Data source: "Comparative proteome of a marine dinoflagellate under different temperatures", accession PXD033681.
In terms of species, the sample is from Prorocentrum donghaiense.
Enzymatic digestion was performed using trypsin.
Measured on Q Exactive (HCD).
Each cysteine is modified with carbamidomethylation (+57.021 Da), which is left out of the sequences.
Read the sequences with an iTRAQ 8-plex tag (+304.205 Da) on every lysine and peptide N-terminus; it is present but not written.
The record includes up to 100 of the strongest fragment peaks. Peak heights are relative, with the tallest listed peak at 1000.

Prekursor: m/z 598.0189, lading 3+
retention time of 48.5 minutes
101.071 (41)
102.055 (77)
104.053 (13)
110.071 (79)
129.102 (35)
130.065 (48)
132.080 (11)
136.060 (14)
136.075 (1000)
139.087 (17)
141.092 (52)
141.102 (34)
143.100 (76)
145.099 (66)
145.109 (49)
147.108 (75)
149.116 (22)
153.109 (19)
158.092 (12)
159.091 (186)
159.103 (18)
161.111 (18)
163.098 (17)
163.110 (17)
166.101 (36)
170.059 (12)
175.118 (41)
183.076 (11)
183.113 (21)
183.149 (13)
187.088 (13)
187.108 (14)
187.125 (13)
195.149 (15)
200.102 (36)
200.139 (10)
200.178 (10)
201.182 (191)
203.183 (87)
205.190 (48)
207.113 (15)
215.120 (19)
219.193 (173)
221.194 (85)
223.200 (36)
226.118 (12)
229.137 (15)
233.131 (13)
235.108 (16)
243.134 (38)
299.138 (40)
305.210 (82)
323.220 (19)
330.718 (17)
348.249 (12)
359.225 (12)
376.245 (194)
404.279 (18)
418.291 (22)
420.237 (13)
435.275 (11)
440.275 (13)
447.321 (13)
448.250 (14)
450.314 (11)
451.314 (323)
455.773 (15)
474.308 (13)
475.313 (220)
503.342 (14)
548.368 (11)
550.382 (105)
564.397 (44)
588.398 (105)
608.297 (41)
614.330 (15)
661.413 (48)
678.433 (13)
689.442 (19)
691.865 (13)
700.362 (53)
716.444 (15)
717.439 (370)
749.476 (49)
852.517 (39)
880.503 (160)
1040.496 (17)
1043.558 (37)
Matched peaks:
y1 451.314
y2 550.382
y3 678.433
y4 749.476
b1 376.245
b2 475.313
b3 588.398
b4 717.439
b5 880.503
b6 1043.558
y3-NH3 661.413
a1 348.249
a2 447.321
a4 689.442
internal AQ 200.102
internal YA-CO 207.113
internal YA 235.108
internal LE 243.134
Q immonium 101.071
E immonium 102.055
Y immonium 136.075
tag ion 305.210
Peptide matches:
* AVLEYYAQVK (almost certain)
Elemental formula: C70[13C]14H134N18[15N]2O22; Monoisotopic mass: 1791.0392 Da; Precursor neutral mass: 1791.035 Da